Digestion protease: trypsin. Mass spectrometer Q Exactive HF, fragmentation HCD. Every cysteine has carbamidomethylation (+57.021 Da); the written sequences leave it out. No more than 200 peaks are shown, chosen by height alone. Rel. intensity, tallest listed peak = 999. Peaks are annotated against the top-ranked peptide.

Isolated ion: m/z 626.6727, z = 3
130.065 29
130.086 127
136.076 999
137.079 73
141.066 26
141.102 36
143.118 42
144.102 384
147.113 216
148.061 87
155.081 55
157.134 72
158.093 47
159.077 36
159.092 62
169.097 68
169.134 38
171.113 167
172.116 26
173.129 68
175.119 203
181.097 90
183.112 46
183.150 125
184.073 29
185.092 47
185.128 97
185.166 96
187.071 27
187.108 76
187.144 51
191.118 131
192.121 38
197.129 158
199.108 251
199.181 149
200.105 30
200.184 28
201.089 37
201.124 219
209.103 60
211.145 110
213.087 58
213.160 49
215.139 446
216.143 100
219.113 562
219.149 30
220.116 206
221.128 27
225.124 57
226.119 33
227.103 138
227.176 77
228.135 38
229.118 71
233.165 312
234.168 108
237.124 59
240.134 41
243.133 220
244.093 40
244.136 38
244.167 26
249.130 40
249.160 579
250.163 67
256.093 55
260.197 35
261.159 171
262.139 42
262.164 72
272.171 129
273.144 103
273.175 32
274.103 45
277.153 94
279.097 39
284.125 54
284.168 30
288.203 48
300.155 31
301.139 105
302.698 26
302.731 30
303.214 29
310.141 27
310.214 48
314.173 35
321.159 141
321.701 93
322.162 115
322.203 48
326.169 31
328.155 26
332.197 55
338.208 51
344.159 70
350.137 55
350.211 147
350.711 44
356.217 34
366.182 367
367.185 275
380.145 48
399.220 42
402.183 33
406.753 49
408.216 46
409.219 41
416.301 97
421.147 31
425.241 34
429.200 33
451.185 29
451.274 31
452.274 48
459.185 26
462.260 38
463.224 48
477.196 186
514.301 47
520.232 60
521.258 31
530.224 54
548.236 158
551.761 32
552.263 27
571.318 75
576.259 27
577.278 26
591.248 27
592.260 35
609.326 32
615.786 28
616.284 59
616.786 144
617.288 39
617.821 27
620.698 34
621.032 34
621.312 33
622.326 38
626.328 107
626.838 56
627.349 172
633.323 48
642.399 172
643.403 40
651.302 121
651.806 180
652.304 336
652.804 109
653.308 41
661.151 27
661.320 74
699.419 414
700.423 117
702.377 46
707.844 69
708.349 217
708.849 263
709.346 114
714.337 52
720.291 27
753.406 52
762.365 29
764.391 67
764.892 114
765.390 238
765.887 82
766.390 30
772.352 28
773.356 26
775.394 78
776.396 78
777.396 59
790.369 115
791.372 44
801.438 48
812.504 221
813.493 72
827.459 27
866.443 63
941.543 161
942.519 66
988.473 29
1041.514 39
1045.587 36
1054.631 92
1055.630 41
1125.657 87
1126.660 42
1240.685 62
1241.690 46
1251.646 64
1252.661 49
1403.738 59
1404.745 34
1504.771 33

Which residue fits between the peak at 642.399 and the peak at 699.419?
Delta = 57.020; match: glycine (G) (residue mass 57.021).

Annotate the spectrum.
147.113 y1+ +K | 303.214 y2+ +R | 416.301 y3+ +I | 642.399 y5+ +PE | 321.701 y5++ | 699.419 y6+ +G | 350.211 y6++ | 812.504 y7+ +I | 406.753 y7++ | 941.543 y8+ +E | 1054.631 y9+ +L | 1125.657 y10+ +A | 1240.685 y11+ +D | 1403.738 y12+ +Y | 702.377 y12++ | 801.438 y14++ +PT | 277.153 b2+ +YL | 866.443 b15++ | 130.086 y1-NH3+ | 249.160 a2+ | 284.125 internal GPE | 300.155 internal DAL | 314.173 internal ALE | 338.208 internal LEI-H2O | 350.137 internal YDA | 356.217 internal LEI | 380.145 internal TYD | 429.200 internal DALE | 451.185 internal TYDA | 477.196 internal PTYD | 548.236 internal PTYDA | 661.320 internal PTYDAL | 136.076 imm(Y) | 137.079 imm(Y) M+1 | 250.163 a2+ M+1 | 322.203 y5++ M+1 | 350.711 y6++ M+1 | 643.403 y5+ M+1 | 700.423 y6+ M+1 | 1055.630 y9+ M+1 | 1126.660 y10+ M+1 | 1241.690 y11+ M+1 | 1404.745 y12+ M+1

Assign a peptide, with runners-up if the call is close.
YLPTYDALEIGPEIRK [almost certain]

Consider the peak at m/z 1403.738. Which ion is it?
The peak at m/z 1403.738 comes from y12+, that is, the last 12 residues (YDALEIGPEIRK), charge 1+.